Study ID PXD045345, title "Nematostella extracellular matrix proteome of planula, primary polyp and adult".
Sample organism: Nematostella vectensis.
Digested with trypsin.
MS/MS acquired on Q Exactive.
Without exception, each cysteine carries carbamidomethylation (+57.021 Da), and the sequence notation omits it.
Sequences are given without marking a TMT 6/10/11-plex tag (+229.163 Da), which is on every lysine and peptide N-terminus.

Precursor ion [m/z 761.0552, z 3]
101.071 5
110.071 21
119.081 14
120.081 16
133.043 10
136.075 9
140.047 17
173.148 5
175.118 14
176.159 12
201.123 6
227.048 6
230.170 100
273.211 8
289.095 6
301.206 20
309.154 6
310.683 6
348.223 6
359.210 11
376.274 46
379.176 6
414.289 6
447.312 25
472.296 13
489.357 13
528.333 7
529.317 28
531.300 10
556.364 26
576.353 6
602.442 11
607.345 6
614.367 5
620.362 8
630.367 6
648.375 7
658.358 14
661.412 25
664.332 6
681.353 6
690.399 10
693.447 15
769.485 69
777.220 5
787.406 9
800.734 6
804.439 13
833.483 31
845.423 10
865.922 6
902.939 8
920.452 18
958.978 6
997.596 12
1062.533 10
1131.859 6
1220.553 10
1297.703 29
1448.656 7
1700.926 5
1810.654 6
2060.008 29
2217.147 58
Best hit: AIDEFDGQDLDGRPM[+15.9949]K
Match confidence: firm
Also possible: none close
Explained intensity: 50%; Bond coverage: 9 of 15; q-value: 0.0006; Species: Nematostella vectensis; Observed mass: 2280.144 Da
Explained peaks: 101.071: immonium Q, 120.081: immonium F, 230.170: cleaved tag, 273.211: a1, 301.206: b1, 310.683: y3++, 376.274: y1, 414.289: b2, 529.317: b3, 531.300: y7++, 556.364: y3-CH4SO, 620.362: y3, 630.367: a4, 658.358: b4, 681.353: y10++, 769.485: y5-CH4SO, 833.483: y5, 920.452: b6, 997.596: y7-CH4SO, 1220.553: b9, 1297.703: y10-CH4SO, 1448.656: b11